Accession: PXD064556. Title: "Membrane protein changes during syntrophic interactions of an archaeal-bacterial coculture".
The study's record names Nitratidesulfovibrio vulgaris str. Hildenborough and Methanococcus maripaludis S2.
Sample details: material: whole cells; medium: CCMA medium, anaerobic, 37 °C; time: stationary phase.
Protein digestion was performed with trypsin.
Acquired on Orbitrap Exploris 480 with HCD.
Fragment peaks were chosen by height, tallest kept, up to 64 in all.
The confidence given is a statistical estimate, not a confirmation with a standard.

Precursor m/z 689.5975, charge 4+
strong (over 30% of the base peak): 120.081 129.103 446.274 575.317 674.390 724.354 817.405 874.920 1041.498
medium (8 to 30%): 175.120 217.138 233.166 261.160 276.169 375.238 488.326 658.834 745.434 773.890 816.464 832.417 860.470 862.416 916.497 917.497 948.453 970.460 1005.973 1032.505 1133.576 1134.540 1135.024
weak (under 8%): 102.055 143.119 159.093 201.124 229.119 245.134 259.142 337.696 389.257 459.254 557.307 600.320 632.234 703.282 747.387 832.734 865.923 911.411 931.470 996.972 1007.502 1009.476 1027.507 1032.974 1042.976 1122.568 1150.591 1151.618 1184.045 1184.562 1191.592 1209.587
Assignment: IFKVWADFDSVMNRDDAAVEAVTR (very strong)
Mods: none; Formula: C122H187N33O38S; Calculated mass: 2754.3435 Da; Error: +6.3 ppm; Explained intensity: 76%; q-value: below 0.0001; Organism: Nitratidesulfovibrio vulgaris; Measured neutral mass: 2754.361 Da; Stretches of unproven order: I1-F2, W5-A6, N13-D16
Peak annotations:
- y1, 175.120
- y2, 276.169
- y3, 375.238
- y4, 446.274
- y5, 575.317
- y6++, 337.696
- y8, 816.464
- y12++, 658.834
- y13++, 724.354
- y14++, 773.890
- y15++, 817.405
- y16++, 874.920
- y17++, 948.453
- y20++, 1134.540
- y21++, 1184.045
- y22+++, 832.417
- b2, 261.160
- b3, 389.257
- b4, 488.326
- b6, 745.434
- b7, 860.470
- b9, 1122.568
- b10, 1209.587
- b16++, 970.460
- b17++, 1005.973
- b18++, 1041.498
- y2-NH3, 259.142
- y5-H2O, 557.307
- y16-H2O++, 865.923
- b10-H2O, 1191.592
- b17-H2O++, 996.972
- b18-H2O++, 1032.505
- b18-NH3++, 1032.974
- a2, 233.166
- internal-VT, 201.124
- internal-VE, 229.119
- imm. E, 102.055
- imm. F, 120.081
- imm. W, 159.093